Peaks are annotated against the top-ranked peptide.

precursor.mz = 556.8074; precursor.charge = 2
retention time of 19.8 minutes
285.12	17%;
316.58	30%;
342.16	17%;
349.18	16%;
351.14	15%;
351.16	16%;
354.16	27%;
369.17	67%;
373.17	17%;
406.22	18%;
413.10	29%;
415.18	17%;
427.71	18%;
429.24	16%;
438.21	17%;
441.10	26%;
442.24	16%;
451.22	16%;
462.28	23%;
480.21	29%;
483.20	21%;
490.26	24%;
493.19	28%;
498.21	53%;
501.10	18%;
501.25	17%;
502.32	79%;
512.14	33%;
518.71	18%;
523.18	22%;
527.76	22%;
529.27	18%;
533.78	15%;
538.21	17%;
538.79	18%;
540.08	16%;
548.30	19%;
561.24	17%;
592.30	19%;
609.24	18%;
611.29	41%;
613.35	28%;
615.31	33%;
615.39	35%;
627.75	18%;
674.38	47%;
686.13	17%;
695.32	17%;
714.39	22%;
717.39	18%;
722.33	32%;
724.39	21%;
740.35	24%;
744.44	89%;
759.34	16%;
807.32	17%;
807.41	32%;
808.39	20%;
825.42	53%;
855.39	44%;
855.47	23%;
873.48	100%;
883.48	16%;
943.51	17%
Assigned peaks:
* 502.32 = y4+
* 615.39 = y5+ +L
* 744.44 = y6+ +E
* 873.48 = y7+ +E
* 369.17 = b3+ +[Glu->pyro-Glu]-EKE
* 498.21 = b4+ +E
* 611.29 = b5+ +L
* 740.35 = b6+ +E
* 855.47 = y7-H2O+
* 351.16 = b3-H2O+
* 480.21 = b4-H2O+
* 722.33 = b6-H2O+
Peptide call: [Glu->pyro-Glu]-EKEELELLK, 0.65
Precursor neutral mass: 1111.600 Da

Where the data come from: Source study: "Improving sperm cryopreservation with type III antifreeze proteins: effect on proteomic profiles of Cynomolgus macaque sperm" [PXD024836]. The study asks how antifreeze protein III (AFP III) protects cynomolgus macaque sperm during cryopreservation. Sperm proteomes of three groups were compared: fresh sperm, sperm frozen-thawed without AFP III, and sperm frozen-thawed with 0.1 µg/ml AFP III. The sample: organism: Macaca fascicularis; material: sperm. Proteins were cut into peptides with trypsin. Spectrometer: timsTOF Pro.